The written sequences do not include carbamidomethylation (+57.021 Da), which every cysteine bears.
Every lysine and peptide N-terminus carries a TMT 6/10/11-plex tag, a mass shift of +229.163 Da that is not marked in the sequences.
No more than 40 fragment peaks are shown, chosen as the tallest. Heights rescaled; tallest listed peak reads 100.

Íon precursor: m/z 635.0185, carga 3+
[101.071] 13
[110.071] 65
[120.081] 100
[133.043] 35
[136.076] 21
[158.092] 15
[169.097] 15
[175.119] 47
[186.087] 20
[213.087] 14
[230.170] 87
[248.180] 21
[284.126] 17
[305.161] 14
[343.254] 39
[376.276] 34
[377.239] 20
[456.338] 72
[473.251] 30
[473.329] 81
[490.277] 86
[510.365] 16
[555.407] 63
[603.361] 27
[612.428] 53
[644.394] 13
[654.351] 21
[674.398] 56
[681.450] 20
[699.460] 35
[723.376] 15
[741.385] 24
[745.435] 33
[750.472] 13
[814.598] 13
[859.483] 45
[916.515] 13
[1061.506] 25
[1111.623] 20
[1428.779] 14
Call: LLVGSCGQNAALPAFR (99%)
Modified residues: only the fixed ones | Chemical formula: C81[13C]4H140N23[15N]O23S | Theoretical neutral mass: 1902.0348 Da | Organism: Homo sapiens | Neutral mass: 1902.034 Da
Explained peaks: 175.119 (y1) | 490.277 (y4) | 603.361 (y5) | 674.398 (y6) | 745.435 (y7) | 343.254 (b1) | 456.338 (b2) | 555.407 (b3) | 612.428 (b4) | 699.460 (b5) | 859.483 (b6) | 916.515 (b7) | 158.092 (y1-NH3) | 305.161 (y2-NH3) | 473.251 (y4-NH3) | 681.450 (b5-H2O) | 169.097 (int PA) | 186.087 (int GQ) | 101.071 (imm. Q) | 120.081 (imm. F) | 133.043 (imm. C(cam)) | 230.170 (tag ion)

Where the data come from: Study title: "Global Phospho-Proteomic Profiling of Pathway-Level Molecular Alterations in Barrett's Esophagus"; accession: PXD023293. The sample was sourced from Homo sapiens. Sample conditions: material: esophageal biopsy; multiplexed: Barrett's esophagus, paired adjacent normal and non-Barrett's control biopsies. Proteolysis: trypsin. Instrument for these spectra: Q Exactive HF-X. The software merged each recognised isotope cluster into one peak at charge 1.